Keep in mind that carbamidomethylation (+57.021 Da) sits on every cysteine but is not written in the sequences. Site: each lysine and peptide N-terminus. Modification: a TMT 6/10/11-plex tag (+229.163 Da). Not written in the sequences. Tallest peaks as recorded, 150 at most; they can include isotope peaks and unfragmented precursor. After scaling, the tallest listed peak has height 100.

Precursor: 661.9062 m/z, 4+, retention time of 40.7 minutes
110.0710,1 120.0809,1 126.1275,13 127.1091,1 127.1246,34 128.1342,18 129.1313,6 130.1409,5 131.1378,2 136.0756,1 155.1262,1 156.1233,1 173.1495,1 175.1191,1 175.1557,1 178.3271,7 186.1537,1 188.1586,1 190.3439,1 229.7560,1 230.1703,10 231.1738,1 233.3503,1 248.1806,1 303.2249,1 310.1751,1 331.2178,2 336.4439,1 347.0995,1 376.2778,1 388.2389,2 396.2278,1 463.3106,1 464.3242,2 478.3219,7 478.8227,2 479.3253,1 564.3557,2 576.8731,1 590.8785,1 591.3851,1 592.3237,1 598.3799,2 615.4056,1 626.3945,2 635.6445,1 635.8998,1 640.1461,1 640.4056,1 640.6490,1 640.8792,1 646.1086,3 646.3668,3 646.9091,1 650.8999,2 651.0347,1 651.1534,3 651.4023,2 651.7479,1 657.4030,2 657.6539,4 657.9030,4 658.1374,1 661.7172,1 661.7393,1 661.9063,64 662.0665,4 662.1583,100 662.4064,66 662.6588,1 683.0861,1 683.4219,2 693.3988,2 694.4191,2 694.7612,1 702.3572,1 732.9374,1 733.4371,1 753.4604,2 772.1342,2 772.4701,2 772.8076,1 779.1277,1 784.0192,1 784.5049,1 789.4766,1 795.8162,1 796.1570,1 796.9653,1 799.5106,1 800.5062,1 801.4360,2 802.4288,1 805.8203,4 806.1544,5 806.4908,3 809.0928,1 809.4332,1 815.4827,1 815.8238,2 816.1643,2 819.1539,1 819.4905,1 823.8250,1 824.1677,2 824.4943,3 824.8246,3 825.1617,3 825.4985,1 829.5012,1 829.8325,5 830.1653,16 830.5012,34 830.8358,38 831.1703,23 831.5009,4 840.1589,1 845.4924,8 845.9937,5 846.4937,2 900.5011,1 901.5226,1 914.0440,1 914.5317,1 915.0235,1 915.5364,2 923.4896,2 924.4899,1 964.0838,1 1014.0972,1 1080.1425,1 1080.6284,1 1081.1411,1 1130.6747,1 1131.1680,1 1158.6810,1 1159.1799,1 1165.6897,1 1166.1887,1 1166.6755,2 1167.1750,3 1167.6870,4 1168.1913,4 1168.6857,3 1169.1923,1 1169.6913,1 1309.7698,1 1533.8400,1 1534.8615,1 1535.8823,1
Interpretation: TGPIKPQAIKTEETKS
Assignment confidence: almost certain
Elemental formula: C107[13C]16H210N24[15N]4O34 | Theoretical neutral mass: 2643.5982 Da | Cleavages seen: 12 of 15 | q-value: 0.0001 | Protein match: Protein PRRC2C (PRRC2C, Q9Y520) | Location: 2881-2896 | Protein's organism: Homo sapiens | Measured neutral mass: 2643.596 Da
Marked peaks: y2 at 463.3106, y3 at 564.3557, y4 at 693.3988, y6 at 923.4896, y7^2+ at 640.8792, y9^2+ at 732.9374, y10^2+ at 796.9653, y11^2+ at 845.4924, y12^3+ at 683.0861, y15^3+ at 772.1342, b1 at 331.2178, b2 at 388.2389, b4 at 598.3799, b5^2+ at 478.3219, b7^2+ at 590.8785, b8^2+ at 626.3945, b12^3+ at 651.4023, b13^3+ at 694.4191, a1 at 303.2249, prec-H2O^4+ at 657.4030, prec-NH3^4+ at 657.6539, prec^4+ at 661.9063, cleaved tag at 230.1703, reporter ion at 126.1275, reporter ion at 127.1246, reporter ion at 128.1342, reporter ion at 129.1313, reporter ion at 130.1409, reporter ion at 131.1378, cleaved tag iso1 at 231.1738, b5^2+ iso1 at 478.8227, b5^2+ iso2 at 479.3253, b7^2+ iso1 at 591.3851, prec-NH3^4+ iso1 at 657.9030, prec^4+ iso1 at 662.1583, prec^4+ iso2 at 662.4064, prec^4+ iso3 at 662.6588, y12^3+ iso1 at 683.4219, y9^2+ iso1 at 733.4371, y15^3+ iso1 at 772.4701, y15^3+ iso2 at 772.8076, y11^2+ iso1 at 845.9937, y11^2+ iso2 at 846.4937, y6 iso1 at 924.4899

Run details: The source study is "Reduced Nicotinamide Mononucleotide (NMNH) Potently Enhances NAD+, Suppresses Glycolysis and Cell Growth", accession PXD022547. This sample is of Homo sapiens origin. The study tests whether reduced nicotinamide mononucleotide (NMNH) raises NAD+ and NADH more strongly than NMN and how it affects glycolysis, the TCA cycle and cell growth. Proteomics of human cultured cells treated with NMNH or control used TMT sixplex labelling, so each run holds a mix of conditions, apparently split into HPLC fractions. Recorded for this sample: material: cultured cells. The protein sample was treated with trypsin for digestion. Fragmentation was carried out by HCD, with Orbitrap Fusion Lumos as the instrument.